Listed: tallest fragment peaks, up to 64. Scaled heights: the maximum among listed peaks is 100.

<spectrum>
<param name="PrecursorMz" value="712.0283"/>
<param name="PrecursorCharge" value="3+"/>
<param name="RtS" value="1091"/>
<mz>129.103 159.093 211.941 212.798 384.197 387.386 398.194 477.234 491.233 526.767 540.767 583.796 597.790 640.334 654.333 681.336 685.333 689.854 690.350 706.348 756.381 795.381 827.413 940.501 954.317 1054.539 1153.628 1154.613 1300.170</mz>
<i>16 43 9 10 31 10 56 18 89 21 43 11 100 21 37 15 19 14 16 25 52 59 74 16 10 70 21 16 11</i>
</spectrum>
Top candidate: LRDESGHWVNIAANTHTGR
Confidence: 0.90
Mods: none
Elemental formula: C90H140N32O29
Precursor mass error: +7.8 ppm
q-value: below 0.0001
Protein match: Histidine kinase (C3Y92_01785, A0A4P6HXP9)
Observed mass: 2133.063 Da
Residues the ladder does not order: L1-H7, N14-R19
Marked peaks: Imm-W at 159.093; b7++ at 398.194; b8++ at 491.233; b9++ at 540.767; b10++ at 597.790; b11++ at 654.333; b12-NH3++ at 681.336; y6 at 685.333; b12++ at 689.854; b12++ iso1 at 690.350; parent-NH3+++ at 706.348; y7 at 756.381; b7 at 795.381; y8 at 827.413; y9 at 940.501; y10 at 1054.539; y11 at 1153.628

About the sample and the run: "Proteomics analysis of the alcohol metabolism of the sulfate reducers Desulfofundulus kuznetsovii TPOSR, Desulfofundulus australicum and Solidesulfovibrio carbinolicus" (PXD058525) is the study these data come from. Sample conditions: material: cells; genotype: wild type; treatment: electron donor: methanol; dose: 20 mM; medium: sulfate basal medium with cobalt and vitamin B12; time: mid-exponential phase. Peptides were generated by digestion with trypsin. Data were collected with HCD fragmentation on Orbitrap Exploris 480.